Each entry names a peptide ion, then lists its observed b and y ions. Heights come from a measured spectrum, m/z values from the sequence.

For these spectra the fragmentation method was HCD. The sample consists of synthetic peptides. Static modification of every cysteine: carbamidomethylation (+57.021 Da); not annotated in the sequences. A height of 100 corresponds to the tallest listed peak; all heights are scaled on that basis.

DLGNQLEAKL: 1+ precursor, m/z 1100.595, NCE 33
1) (229.118 35%) <b2>
2) (260.197 34%) <y2>
3) (286.140 17%) <b3>
4) (331.234 30%) <y3>
5) (400.183 56%) <b4>
6) (460.277 38%) <y4>
7) (528.241 100%) <b5>
8) (573.361 32%) <y5>
9) (641.325 51%) <b6>
10) (701.419 8%) <y6>
11) (770.368 25%) <b7>
12) (815.462 4%) <y7>
13) (841.405 18%) <b8>
14) (872.484 13%) <y8>
15) (969.500 4%) <b9>
16) (985.568 12%) <y9>

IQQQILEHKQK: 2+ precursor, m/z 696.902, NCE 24
1) (147.113 11%) <y1>
2) (242.150 100%) <b2>
3) (275.171 40%) <y2>
4) (370.208 39%) <b3>
5) (403.266 29%) <y3>
6) (498.267 33%) <b4>
7) (540.325 59%) <y4>
8) (559.819 9%) <b9^2>
9) (576.330 86%) <y9^2>
10) (611.351 37%) <b5>
11) (623.849 84%) <b10^2>
12) (640.359 73%) <y10^2>
13) (669.368 52%) <y5>
14) (724.435 16%) <b6>
15) (782.452 81%) <y6>
16) (853.478 20%) <b7>
17) (895.536 52%) <y7>
18) (990.537 24%) <b8>
19) (1023.595 44%) <y8>
20) (1118.632 50%) <b9>
21) (1151.653 96%) <y9>
22) (1246.690 7%) <b10>

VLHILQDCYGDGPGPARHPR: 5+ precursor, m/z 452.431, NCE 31
1) (137.082 6%) <y3^3>
2) (175.119 9%) <y1>
3) (213.160 2%) <b2>
4) (245.145 1%) <y6^3>
5) (272.172 9%) <y2>
6) (283.169 1%) <y4^2>
7) (296.503 17%) <y8^3>
8) (315.511 4%) <y9^3>
9) (318.688 1%) <y5^2>
10) (350.219 26%) <b3>
11) (352.726 4%) <b6^2>
12) (367.214 20%) <y6^2>
13) (395.725 48%) <y7^2>
14) (409.231 6%) <y3>
15) (410.240 16%) <b7^2>
16) (444.252 45%) <y8^2>
17) (463.303 17%) <b4>
18) (472.762 100%) <y9^2>
19) (490.255 7%) <b8^2>
20) (530.276 26%) <y10^2>
21) (558.786 48%) <y11^2>
22) (576.387 11%) <b5>
23) (640.318 9%) <y12^2>
24) (704.445 7%) <b6>
25) (819.472 10%) <b7>
26) (979.503 4%) <b8>

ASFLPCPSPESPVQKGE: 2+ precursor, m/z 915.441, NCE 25
1) (306.145 23%) <b3>
2) (333.177 10%) <y3>
3) (419.229 21%) <b4>
4) (461.235 4%) <y4>
5) (657.357 11%) <y6>
6) (676.312 5%) <b6>
7) (706.330 100%) <y13^2>
8) (744.389 5%) <y7>
9) (762.872 17%) <y14^2>
10) (860.397 4%) <b8>
11) (970.484 11%) <y9>
12) (1154.569 22%) <y11>
13) (1369.646 3%) <b13>
14) (1411.652 55%) <y13>